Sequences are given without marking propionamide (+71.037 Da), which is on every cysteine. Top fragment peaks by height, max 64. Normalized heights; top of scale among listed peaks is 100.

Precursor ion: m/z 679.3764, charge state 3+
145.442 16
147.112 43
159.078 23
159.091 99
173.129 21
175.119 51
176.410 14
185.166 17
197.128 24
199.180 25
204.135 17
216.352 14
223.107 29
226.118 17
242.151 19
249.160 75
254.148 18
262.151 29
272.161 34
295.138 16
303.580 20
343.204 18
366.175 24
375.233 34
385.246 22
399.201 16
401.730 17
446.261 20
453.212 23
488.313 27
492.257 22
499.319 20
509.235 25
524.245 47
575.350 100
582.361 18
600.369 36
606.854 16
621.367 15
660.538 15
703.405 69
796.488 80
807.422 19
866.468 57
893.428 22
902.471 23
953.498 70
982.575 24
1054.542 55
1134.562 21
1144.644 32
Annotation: y1 +R = 175.119; y2 +S = 262.151; y3 +L = 375.233; y4 +I = 488.313; y5 +S = 575.350; y6 +Q = 703.405; y7 +Y = 866.468; y8 +S = 953.498; y9 +T = 1054.542; b5 = 499.319; b6 +T = 600.369; b8 +PV = 796.488; b9 +W = 982.575; y6-H2O²⁺ = 343.204; y16-NH3²⁺ = 902.471; b6-H2O = 582.361; int. PV = 197.128; imm(W) = 159.091
Candidate: KSGLLTPVWTSYQSILSR - secure, 99%
Formula: C93H150N24O27
Monoisotopic mass: 2035.1102 Da
Mass error: -1.4 ppm
Bonds covered: 12 of 17
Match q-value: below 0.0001
Source protein: Fucose mutarotase (FUOM, Q0P563)
Location: 87-104
Species: Bos taurus

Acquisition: Sampled organism(s): Bos taurus. Sample details: strain: German Holstein; material: kidney cortex and medulla; medium: total mixed ration, 15% crude protein. Peptides were produced with trypsin as the protease. The data come from Q Exactive HF.